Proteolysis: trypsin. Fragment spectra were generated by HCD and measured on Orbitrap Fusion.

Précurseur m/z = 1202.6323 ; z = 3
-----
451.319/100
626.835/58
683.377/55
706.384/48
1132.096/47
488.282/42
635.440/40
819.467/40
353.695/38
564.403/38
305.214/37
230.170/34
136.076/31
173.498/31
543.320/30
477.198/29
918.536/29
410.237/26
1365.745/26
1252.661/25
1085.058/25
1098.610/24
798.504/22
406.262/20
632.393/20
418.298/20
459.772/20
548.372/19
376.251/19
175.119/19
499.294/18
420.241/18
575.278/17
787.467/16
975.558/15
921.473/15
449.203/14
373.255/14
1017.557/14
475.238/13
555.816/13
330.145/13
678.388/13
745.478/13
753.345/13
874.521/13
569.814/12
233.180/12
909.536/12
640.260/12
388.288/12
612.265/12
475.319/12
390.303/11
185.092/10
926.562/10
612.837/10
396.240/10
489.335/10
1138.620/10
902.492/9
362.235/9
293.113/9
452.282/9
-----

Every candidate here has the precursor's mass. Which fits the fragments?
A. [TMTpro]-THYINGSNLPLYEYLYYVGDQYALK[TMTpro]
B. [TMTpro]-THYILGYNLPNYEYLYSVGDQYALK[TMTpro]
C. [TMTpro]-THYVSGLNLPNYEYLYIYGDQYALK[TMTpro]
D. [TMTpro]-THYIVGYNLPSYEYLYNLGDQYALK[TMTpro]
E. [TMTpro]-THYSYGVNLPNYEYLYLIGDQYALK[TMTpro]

Option D. Per candidate, the matched b and y ions number 12 for A, 12 for B, 10 for C, 23 for D and 10 for E.

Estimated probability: 99%
Fragment matches: 451.319 y1, 564.403 y2, 635.440 y3, 798.504 y4, 926.562 y5, 1098.610 y7, 406.262 b1, 543.320 b2, 706.384 b3, 353.695 b3 2+, 819.467 b4, 410.237 b4 2+, 918.536 b5, 459.772 b5 2+, 975.558 b6, 488.282 b6 2+, 1138.620 b7, 569.814 b7 2+, 1252.661 b8, 626.835 b8 2+, 1365.745 b9, 683.377 b9 2+, 921.473 b13 2+, 909.536 y5-NH3, 678.388 a3, 185.092 int PS, 293.113 int YE, 477.198 int PSYE, 640.260 int PSYEY, 753.345 int PSYEYL, 136.076 imm Y, 305.214 tag ion